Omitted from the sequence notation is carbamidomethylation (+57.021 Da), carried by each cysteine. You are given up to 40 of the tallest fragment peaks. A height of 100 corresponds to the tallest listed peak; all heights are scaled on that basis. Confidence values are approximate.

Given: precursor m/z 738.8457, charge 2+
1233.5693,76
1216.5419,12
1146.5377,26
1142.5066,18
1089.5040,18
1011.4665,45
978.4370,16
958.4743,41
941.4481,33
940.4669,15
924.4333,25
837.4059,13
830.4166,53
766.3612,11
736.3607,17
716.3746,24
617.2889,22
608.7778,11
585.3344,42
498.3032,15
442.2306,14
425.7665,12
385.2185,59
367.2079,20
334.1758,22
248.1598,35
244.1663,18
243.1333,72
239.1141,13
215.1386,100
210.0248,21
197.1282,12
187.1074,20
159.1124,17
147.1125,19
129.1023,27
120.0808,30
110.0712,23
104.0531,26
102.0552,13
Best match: LESGMQNMSIHTK at M+1
Estimated confidence: strong
Modifications: none; Bonds covered: 10 of 12; Species: Homo sapiens; Measured neutral mass: 1475.677 Da (M+1 peak)
Fragment ions: 147.11 (y1), 248.16 (y2), 385.22 (y3), 498.30 (y4), 585.33 (y5), 716.37 (y6), 830.42 (y7), 958.47 (y8), 1146.54 (y10), 1233.57 (y11), 617.29 (y11++), 243.13 (b2), 129.10 (y1-H2O), 367.21 (y3-H2O), 940.47 (y8-H2O), 941.45 (y8-NH3), 1216.54 (y11-NH3), 608.78 (y11-NH3++), 215.14 (a2), 239.11 (int HT), 102.06 (imm. E), 104.05 (imm. M), 110.07 (imm. H)

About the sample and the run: The biological source of the sample is Homo sapiens. Protease for the digest: trypsin. Peptide fragmentation: HCD.